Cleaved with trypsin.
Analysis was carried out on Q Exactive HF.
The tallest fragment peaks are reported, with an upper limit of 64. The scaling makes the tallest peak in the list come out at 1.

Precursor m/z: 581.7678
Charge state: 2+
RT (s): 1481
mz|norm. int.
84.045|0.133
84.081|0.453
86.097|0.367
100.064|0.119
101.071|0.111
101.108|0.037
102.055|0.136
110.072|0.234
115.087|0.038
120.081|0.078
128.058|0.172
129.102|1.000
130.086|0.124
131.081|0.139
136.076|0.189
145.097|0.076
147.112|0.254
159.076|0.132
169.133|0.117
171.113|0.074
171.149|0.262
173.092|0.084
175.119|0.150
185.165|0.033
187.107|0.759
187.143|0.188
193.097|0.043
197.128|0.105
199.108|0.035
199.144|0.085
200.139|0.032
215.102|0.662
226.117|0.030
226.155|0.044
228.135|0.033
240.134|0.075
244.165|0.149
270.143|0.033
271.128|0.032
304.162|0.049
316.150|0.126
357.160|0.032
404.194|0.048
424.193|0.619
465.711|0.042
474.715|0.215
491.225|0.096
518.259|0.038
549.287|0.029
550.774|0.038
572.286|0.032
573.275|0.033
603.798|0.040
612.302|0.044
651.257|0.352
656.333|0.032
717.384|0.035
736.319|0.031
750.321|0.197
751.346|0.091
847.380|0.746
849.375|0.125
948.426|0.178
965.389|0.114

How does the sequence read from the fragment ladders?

The precursor ion (m/z 581.7678, charge 2+) has a neutral mass of 1161.521 Da.

y ladder from the C-terminus, baseline water + proton = 19.018:
y1 147.112: +128.094 = K
y2 244.165: +97.053 = P
y3 404.194: +160.029 = C(+57.02)
y4 491.225: +87.031 = S
y5 651.257: +160.032 = C(+57.02)
y6 750.321: +99.064 = V
y7 847.380: +97.059 = P
y8 948.426: +101.046 = T
MH+ exceeds the last y ion by 214.10, corresponding to possibly D + V

The b series goes from the N-terminus, and its starting value is a proton (1.007):
b2 215.102: +214.095 = possibly D + V
b3 316.150: +101.048 = T

Sequence with mass gaps: [214.095 Da]TPVC(cam)SC(cam)PK.

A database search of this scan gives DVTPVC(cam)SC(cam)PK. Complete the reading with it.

DV accounts for the 214.095 gap (calc. 214.095).
Calculated mass 1161.516 Da; observed 1161.521 Da.

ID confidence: 0.99
Assigned peaks: 84.08: imm(K-17); 101.11: imm(K); 129.10: y1-18; 130.09: y1-17; 147.11: y1; 169.13: internal PV-28; 171.11: internal TP-28; 187.11: a2; 197.13: internal PV; 199.11: internal TP; 215.10: b2; 226.16: y2-18; 244.17: y2; 316.15: b3; 357.16: internal PVC(cam); 404.19: y3; 424.19: y7^2; 465.71: y8-18^2; 474.72: y8^2; 491.23: y4; 651.26: y5; 750.32: y6; 847.38: y7; 948.43: y8